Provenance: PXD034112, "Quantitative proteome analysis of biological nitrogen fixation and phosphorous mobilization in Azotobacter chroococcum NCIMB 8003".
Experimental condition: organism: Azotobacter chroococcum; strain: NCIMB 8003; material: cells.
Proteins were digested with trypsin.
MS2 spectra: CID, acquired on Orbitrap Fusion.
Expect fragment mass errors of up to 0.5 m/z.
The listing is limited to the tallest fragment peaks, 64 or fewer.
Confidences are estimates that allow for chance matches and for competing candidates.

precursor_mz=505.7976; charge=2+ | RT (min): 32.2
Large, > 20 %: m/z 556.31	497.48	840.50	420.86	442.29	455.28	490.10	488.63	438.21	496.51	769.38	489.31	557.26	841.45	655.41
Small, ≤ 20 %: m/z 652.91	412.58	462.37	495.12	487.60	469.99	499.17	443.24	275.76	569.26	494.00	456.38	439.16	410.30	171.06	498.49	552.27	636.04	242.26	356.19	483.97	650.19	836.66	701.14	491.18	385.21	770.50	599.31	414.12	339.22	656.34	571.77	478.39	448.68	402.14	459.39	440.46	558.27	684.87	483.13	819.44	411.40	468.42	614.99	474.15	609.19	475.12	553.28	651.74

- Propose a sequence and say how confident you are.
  {"AVANVNGPIR": 0.99}

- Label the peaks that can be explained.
    442.29 y4
  556.31 y5
  655.41 y6
  769.38 y7
  840.50 y8
  420.86 y8++
  171.06 b2
  242.26 b3
  356.19 b4
  455.28 b5
  569.26 b6
  339.22 b4-NH3
  438.21 b5-NH3
  552.27 b6-NH3
  819.44 b9-NH3
  496.51 precursor-H2O++
  439.16 b5-NH3 M+1
  443.24 y4 M+1
  456.38 b5 M+1
  557.26 y5 M+1
  656.34 y6 M+1
  770.50 y7 M+1
  841.45 y8 M+1

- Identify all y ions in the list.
  y4, y5, y6, y7 and y8.

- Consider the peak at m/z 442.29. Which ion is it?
  m/z 442.29 corresponds to y4, i.e. the last 4 residues (GPIR), charge 1+.

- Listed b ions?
  b2, b3, b4, b5 and b6.